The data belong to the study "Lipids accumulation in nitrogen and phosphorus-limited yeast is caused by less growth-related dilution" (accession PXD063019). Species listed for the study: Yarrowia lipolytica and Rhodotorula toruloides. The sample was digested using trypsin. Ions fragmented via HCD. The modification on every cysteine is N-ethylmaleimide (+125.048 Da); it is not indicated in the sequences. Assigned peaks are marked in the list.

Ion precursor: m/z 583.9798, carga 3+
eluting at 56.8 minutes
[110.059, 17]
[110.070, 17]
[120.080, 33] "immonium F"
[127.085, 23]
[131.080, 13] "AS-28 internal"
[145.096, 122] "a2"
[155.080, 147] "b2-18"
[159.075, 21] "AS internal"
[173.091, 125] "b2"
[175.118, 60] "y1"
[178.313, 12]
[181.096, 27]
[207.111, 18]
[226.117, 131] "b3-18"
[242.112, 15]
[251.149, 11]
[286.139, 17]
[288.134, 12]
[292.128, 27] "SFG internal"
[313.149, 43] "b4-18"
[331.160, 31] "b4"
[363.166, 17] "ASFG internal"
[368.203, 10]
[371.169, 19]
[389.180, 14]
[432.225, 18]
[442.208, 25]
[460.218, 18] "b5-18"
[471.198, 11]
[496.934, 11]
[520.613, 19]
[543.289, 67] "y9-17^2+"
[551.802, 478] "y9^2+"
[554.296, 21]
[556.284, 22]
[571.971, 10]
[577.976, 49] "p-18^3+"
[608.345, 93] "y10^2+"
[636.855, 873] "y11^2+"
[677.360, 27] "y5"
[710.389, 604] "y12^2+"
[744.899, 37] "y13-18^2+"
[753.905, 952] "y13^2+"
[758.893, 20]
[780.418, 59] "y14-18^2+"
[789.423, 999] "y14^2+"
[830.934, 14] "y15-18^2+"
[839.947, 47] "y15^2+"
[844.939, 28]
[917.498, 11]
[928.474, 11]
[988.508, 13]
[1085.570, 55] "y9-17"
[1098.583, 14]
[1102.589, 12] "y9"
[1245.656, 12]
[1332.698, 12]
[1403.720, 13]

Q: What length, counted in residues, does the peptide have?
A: Residues: 16.

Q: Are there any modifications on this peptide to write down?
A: Negative.

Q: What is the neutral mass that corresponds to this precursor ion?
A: The calculation (m/z − 1.00728) × 3 returns 1748.918 Da.

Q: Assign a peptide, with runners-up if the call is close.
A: ATASFGLPATRPIYER, very high

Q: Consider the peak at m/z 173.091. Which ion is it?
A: It is b2 at m/z 173.091: the first 2 residues (AT), charge 1+.